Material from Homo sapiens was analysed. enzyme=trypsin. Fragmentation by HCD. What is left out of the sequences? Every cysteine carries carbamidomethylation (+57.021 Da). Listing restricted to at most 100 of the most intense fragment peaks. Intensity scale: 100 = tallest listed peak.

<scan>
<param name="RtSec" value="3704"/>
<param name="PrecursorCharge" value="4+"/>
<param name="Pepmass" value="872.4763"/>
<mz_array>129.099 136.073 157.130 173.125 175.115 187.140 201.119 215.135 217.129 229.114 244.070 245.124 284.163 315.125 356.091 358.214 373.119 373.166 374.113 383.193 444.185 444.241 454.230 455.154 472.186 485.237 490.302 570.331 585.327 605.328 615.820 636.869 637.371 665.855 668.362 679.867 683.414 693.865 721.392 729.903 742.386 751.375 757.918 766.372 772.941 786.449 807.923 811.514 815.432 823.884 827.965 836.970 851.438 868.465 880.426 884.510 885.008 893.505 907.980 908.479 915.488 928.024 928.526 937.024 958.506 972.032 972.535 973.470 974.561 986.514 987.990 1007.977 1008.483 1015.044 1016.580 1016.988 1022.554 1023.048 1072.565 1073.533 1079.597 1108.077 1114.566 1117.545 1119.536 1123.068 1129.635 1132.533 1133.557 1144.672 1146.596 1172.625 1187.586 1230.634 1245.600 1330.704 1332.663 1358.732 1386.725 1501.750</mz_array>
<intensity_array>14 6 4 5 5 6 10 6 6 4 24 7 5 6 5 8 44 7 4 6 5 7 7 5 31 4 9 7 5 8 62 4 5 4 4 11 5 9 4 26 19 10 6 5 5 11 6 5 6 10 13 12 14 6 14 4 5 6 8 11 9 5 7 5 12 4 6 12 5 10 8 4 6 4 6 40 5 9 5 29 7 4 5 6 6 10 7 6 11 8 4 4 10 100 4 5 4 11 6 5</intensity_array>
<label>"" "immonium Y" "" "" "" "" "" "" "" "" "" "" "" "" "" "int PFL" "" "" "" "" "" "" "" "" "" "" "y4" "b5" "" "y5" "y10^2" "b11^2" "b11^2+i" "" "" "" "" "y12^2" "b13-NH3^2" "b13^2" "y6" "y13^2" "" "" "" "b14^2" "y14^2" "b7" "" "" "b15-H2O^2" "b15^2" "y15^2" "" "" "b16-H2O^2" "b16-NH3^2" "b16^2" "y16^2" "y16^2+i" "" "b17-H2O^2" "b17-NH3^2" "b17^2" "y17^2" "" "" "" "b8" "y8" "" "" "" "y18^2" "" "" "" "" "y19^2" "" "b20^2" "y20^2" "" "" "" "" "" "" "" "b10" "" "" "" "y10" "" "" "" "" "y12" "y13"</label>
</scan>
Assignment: KALEQKLYGLQADITISLDGVPFLMHDTTLR
Posterior probability: 99%
Not ruled out: nothing close
Molecular formula: C157H256N40O47S
Calculated mass: 3485.8592 Da
Precursor error: +4.8 ppm
Matched intensity: 46%
Bond coverage: 19 of 30
Protein: Glycerophosphodiester phosphodiesterase domain-containing protein 5 (GDPD5, Q8WTR4)
Organism: Homo sapiens
Neutral mass: 3485.876 Da